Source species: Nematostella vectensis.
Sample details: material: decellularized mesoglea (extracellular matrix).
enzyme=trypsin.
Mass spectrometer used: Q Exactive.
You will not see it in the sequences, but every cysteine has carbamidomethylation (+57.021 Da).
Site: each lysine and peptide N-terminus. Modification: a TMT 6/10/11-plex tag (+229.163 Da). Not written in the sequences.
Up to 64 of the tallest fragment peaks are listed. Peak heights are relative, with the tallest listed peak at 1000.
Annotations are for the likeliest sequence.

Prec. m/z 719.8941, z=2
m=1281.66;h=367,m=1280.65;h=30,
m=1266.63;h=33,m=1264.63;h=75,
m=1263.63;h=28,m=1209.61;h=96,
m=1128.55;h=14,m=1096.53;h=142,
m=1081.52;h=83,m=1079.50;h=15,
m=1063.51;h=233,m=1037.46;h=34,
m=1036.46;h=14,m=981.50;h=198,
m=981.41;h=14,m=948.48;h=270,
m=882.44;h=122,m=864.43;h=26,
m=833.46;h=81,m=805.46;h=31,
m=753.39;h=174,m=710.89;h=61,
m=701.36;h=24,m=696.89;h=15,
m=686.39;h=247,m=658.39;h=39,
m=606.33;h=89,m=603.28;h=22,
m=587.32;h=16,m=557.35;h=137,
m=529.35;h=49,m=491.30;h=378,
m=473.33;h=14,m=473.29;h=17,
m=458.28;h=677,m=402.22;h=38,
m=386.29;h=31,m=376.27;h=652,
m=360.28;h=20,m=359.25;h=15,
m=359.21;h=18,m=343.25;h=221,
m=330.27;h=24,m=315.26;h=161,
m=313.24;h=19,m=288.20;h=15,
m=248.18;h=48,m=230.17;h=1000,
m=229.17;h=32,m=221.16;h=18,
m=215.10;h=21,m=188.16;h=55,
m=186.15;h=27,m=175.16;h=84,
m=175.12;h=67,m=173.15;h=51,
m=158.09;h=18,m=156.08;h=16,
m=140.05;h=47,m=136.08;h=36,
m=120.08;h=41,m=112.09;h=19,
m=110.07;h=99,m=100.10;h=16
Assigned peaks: 376.27 y1, 491.30 y2, 606.33 y3, 753.39 y4, 882.44 y5, 981.50 y6, 1096.53 y7, 343.25 b1, 458.28 b2, 557.35 b3, 686.39 b4, 833.46 b5, 948.48 b6, 1063.51 b7, 359.25 y1-NH3, 473.29 y2-H2O, 864.43 y5-H2O, 1079.50 y7-NH3, 315.26 a1, 529.35 a3, 658.39 a4, 805.46 a5, 710.89 p-H2O 2+, 215.10 internal DV, 120.08 immonium F, 230.17 intact tag
Likeliest peptide: LDVEFDDK
Chance of being right: 99%
Mods: only the fixed ones
Chemical formula: C59[13C]8H105N11[15N]2O21
Intensity explained: 75%
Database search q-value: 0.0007
Precursor neutral mass: 1437.774 Da